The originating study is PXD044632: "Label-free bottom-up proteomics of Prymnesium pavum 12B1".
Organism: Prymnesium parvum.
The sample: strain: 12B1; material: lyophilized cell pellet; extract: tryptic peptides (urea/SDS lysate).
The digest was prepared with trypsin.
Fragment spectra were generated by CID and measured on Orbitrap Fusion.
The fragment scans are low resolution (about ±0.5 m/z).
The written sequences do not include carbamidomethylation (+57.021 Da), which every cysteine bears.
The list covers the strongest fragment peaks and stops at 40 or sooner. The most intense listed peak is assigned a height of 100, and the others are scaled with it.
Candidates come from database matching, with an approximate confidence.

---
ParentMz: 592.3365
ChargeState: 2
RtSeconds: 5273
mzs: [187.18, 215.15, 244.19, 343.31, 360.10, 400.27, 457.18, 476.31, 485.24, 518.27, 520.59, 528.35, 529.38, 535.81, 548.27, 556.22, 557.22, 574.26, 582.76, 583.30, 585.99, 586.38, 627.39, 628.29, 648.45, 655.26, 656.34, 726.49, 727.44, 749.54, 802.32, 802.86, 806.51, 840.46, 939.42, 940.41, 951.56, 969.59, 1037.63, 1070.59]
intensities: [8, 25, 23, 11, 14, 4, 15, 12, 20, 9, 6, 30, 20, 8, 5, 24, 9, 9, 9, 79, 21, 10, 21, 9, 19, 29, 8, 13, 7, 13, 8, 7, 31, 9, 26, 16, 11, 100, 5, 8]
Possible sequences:
1) ITYGTGAFLLK (secure, 99%)
Monoisotopic mass: 1182.6649 Da | Precursor error: -5.4 ppm | Share of listed intensity explained: 49% | Bond coverage: 6 of 10 | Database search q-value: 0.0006 | Source protein: glycerol kinase (AB1Y20_011420, A0AB34IQ28)
Identified fragments:
m/z 648.45: y6
m/z 749.54: y7
m/z 806.51: y8
m/z 969.59: y9
m/z 485.24: y9²⁺
m/z 1070.59: y10
m/z 535.81: y10²⁺
m/z 215.15: b2
m/z 1037.63: b10
m/z 951.56: y9-H2O
m/z 476.31: y9-H2O²⁺
m/z 518.27: b5-H2O
m/z 187.18: a2
m/z 583.30: p-H2O²⁺